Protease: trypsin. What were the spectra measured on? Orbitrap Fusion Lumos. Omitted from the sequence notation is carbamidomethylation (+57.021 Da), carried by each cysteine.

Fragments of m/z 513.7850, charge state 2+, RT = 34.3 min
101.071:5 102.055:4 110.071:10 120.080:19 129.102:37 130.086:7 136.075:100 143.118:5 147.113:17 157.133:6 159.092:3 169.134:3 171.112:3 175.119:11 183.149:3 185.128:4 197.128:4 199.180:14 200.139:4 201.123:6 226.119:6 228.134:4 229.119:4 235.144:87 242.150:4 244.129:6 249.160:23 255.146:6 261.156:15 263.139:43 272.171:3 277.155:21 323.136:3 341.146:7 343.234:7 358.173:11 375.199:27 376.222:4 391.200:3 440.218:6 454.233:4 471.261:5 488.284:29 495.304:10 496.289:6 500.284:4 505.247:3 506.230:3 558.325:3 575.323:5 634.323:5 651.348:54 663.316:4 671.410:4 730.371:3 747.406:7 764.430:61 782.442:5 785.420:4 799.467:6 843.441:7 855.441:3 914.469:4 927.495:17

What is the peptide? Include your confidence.
#1 VYIYLNNK	0.99

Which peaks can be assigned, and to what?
[(147.11, "y1"), (261.16, "y2"), (375.20, "y3"), (488.28, "y4"), (651.35, "y5"), (764.43, "y6"), (927.50, "y7"), (263.14, "b2"), (376.22, "b3"), (129.10, "y1-H2O"), (130.09, "y1-NH3"), (244.13, "y2-NH3"), (358.17, "y3-NH3"), (471.26, "y4-NH3"), (634.32, "y5-NH3"), (747.41, "y6-NH3"), (235.14, "a2"), (200.14, "LN-CO internal"), (228.13, "LN internal"), (249.16, "YI-CO internal"), (277.16, "YI internal"), (391.20, "YLN internal"), (440.22, "YIY internal"), (136.08, "imm Y")]

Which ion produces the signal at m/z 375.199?
m/z 375.199 corresponds to y3, i.e. the last 3 residues (NNK), charge 1+.